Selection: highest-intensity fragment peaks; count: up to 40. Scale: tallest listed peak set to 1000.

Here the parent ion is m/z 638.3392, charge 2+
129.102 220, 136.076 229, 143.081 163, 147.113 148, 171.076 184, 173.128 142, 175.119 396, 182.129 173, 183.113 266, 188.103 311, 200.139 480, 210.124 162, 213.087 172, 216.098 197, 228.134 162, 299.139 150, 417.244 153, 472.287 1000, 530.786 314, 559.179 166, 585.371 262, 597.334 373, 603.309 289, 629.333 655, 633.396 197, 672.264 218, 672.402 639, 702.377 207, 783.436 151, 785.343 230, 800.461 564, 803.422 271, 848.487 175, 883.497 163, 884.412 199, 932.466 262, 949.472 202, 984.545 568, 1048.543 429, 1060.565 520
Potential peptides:
1. QVTM[Oxidation]QSLPSIR (99%)
Modified residues: oxidation on M4
Formula: C53H94N16O18S
Explained intensity: 54%
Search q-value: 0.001
Peak annotations:
- 175.119: y1
- 188.103: int QS-CO
- 200.139: a2
- 210.124: b2-H2O
- 216.098: int QS
- 228.134: b2
- 472.287: y4
- 585.371: y5
- 629.333: precursor-H2O++
- 672.402: y6
- 783.436: y7-NH3
- 800.461: y7
- 883.497: y8-CH4SO
- 884.412: b8-NH3
- 984.545: y9-CH4SO
- 1048.543: y9

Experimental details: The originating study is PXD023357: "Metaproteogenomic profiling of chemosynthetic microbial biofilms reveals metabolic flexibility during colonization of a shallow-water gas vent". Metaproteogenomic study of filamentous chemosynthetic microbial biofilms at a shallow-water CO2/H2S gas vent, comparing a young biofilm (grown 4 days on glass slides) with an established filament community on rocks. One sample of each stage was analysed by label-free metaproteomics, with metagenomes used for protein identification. Experimental condition: organism: microbial mat metagenome (Epsilon- and Gammaproteobacteria); material: filamentous microbial biofilm; setting: shallow-water marine gas vent, about 3 m depth; extract: total protein, Laemmli buffer and urea, in-gel trypsin digest; method: label-free nanoLC-MS/MS, C18, Q Exactive HF, data-dependent acquisition. Proteins were proteolysed with trypsin.